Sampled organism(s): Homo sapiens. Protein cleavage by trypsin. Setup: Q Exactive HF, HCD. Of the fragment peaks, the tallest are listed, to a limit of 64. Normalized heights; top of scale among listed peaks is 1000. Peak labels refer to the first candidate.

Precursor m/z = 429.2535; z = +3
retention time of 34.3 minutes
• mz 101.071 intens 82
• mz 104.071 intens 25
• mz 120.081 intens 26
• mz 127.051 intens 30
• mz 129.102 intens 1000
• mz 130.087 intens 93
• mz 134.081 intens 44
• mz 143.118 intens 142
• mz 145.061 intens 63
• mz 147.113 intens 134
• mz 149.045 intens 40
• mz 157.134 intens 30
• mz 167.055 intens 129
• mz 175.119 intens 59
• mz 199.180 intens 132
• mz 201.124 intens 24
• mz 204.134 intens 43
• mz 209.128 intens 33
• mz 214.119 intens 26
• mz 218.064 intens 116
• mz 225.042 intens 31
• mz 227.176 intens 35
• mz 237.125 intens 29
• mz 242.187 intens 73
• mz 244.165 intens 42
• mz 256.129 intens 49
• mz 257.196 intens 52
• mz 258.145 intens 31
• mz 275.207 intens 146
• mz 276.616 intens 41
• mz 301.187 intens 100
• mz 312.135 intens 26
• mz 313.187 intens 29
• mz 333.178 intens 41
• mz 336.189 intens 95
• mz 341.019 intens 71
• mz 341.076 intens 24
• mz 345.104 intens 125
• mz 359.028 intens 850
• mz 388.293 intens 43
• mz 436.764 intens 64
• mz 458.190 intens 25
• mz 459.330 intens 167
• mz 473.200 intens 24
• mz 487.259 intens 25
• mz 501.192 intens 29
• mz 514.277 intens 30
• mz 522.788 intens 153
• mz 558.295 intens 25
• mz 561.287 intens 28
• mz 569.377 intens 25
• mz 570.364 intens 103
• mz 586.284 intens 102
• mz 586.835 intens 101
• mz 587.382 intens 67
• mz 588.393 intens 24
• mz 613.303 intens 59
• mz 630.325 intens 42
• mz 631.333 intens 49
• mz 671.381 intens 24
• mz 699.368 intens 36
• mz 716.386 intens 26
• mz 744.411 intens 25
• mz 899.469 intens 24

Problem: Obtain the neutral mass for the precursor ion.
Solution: Taking the proton mass 1.00728 off the m/z and then multiplying by 3 gives 1284.739 Da.

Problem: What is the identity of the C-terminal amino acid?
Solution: Lysine, written K.

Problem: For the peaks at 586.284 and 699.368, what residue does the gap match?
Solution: Delta = 113.084; match: leucine or isoleucine (L/I) (residue mass 113.084).

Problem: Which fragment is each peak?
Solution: 147.113 = y1, 275.207 = y2, 388.293 = y3, 459.330 = y4, 587.382 = y5, 436.764 = y7++, 522.788 = y9++, 586.835 = y10++, 242.187 = b2, 586.284 = b5, 699.368 = b6, 129.102 = y1-H2O, 130.087 = y1-NH3, 257.196 = y2-H2O, 570.364 = y5-NH3, 514.277 = y9-NH3++, 313.187 = internal LQA, 345.104 = internal GDD[+57.0215], 458.190 = internal GDD[+57.0215]L, 473.200 = internal KGDD[+57.0215], 101.071 = Imm-Q

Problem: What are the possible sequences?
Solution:
1. LKGDD[+57.0215]LQAIKK - 0.85
2. LKGD[+57.0215]DLQAIKK - 0.05

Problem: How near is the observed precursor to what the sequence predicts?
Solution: The deviation from the calculated m/z of 429.2540 is -1.1 ppm.